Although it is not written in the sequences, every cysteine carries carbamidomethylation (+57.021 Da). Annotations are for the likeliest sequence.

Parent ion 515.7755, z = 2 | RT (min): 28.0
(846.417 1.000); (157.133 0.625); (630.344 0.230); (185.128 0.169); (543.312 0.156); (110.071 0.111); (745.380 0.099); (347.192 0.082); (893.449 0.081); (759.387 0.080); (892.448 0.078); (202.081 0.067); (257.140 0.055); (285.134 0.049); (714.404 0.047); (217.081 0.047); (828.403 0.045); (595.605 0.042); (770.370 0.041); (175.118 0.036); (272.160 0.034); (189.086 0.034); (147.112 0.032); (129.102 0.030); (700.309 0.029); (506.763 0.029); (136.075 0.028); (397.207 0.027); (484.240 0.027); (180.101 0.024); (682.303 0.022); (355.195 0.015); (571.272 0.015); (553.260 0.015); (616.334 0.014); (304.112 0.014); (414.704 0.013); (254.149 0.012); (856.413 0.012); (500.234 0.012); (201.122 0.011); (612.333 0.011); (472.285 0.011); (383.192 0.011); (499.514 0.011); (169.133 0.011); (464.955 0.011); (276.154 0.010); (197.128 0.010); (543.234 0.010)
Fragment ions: y1-H2O 129.10; y1 147.11; a2 157.13; internal PV-CO 169.13; b2 185.13; internal SE-CO 189.09; internal PV 197.13; internal IS 201.12; internal SE 217.08; b3-H2O 254.15; b3 272.16; y2 276.15; internal SES 304.11; y3 347.19; internal SPVA 355.20; b4-H2O 383.19; internal PVAE 397.21; y8-H2O 2+ 414.70; parent-H2O 2+ 506.76; y5 543.31; y6-H2O 612.33; y6 630.34; y7 759.39; y8-H2O 828.40; y8 846.42
Proposed sequence: AISESPVAEK
Confidence: 0.99
Lower-ranked matches: nothing close
Chemical formula: C44H75N11O17; Monoisotopic mass: 1029.5342 Da; Error: +2.1 ppm; Share of listed intensity explained: 74%; Backbone bonds with an ion: 7 of 9; From protein: Prostaglandin F2-alpha receptor (PTGFR, P43088); Observed mass: 1029.536 Da

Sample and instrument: This sample is of Homo sapiens origin. Frag. method: HCD.